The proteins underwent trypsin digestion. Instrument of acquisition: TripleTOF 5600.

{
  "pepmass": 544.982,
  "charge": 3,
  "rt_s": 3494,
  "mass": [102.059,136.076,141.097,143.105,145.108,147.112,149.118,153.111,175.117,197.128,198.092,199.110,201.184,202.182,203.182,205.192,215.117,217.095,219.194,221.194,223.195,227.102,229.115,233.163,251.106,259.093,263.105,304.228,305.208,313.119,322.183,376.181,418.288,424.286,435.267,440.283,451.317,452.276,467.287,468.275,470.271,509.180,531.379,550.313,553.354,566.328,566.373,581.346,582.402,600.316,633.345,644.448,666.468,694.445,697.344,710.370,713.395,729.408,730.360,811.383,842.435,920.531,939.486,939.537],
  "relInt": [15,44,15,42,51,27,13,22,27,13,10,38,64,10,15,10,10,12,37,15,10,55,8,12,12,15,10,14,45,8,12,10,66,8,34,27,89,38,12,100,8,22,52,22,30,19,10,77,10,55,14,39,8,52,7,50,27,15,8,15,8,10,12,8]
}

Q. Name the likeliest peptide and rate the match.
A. [iTRAQ8plex]-YLIPELC[Methylthio]K[iTRAQ8plex]
P(correct): 0.99

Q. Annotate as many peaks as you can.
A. 136.076: imm Y; 440.283: a1; 451.317: y1; 468.275: b1; 553.354: a2; 600.316: y2; 694.445: b3; 713.395: y3; 842.435: y4; 920.531: b5; 939.486: y5